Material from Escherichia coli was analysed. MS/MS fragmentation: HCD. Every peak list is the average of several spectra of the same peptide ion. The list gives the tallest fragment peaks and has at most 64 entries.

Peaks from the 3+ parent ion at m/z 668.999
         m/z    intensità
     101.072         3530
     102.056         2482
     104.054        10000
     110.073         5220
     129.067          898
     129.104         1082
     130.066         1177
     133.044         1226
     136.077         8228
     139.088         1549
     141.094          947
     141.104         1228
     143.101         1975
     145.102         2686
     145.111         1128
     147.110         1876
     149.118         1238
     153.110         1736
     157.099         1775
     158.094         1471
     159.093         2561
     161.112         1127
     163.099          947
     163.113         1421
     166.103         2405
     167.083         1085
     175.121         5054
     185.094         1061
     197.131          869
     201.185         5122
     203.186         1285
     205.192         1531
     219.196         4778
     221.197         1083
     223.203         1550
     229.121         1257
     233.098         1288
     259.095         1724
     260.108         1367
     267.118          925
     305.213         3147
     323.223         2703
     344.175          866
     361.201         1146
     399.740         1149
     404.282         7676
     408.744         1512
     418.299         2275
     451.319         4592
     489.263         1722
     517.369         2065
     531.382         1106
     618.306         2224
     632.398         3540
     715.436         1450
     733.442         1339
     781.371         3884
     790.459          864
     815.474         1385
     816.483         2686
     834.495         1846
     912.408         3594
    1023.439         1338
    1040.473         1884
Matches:
- [iTRAQ8plex]-VLDTTMQMYEQWR	99%
Chemical formula: C81[13C]7H137N22[15N]O26S2
Annotation: imm M = 104.054, imm Y = 136.077, b1 = 404.282, y1 = 175.121, y5 = 781.371, y6 = 912.408, b3 = 632.398, imm Q = 101.072, intact tag = 305.213, b5-18 = 816.483, imm W = 159.093, imm E = 102.056, y4 = 618.306, b2 = 517.369, y7 = 1040.473, b5 = 834.495, y3 = 489.263, y1-17 = 158.094, b4-18 = 715.436, int MQ = 260.108, b4 = 733.442, y7-17 = 1023.439, int TM = 233.098, int LD = 229.121, y2 = 361.201, y2-17 = 344.175